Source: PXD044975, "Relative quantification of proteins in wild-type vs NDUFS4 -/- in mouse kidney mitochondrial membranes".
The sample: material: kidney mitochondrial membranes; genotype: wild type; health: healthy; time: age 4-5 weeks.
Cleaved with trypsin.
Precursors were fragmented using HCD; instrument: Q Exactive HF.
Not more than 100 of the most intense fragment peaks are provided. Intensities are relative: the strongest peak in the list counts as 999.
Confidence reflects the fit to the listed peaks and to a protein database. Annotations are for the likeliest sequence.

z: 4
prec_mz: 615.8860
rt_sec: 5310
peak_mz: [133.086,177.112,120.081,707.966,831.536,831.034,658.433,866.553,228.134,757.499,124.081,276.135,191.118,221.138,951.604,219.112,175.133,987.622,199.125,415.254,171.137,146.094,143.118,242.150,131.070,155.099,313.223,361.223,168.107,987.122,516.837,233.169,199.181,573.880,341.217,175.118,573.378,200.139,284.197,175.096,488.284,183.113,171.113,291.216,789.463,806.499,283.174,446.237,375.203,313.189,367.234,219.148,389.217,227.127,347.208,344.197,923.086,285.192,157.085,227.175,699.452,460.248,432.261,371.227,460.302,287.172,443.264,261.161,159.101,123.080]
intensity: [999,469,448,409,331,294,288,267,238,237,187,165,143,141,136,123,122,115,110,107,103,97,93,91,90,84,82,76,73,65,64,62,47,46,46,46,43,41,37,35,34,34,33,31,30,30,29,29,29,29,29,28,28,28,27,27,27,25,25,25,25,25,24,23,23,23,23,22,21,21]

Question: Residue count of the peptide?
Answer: Residues: 23.

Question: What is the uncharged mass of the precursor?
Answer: In daltons, 2459.515, from (m/z − 1.00728) × 4.

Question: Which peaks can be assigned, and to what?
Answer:
120.081: immonium F
175.118: y1
200.139: a3
228.134: b3
242.150: internal AGL
276.135: internal FAG
284.197: internal GLI
313.189: internal AGLA
313.223: a4
341.217: b4
347.208: y5^2
389.217: internal IFAG
488.284: b5
516.837: y8^2
573.378: y9^2
573.880: y9^2+i
658.433: y11^2
699.452: y12-17^2
707.966: y12^2
757.499: y13^2
806.499: y6
831.034: y14^2
831.536: y14^2+i
866.553: y15^2
923.086: y16^2
951.604: y17^2
987.122: y18^2
987.622: y18^2+i

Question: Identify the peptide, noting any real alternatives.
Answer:
1) GGLIFAGLAFVVGLLIILSKRFR, almost certain

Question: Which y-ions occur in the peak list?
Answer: y1, y5, y6, y8, y9, y11, y12, y13, y14, y15, y16, y17 and y18.

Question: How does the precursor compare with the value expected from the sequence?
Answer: The calculated m/z equals 615.8859; accordingly, the error equals +0.2 ppm.

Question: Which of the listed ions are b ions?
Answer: b3, b4 and b5.

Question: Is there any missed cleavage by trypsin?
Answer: After K20 and R21; 2 in total.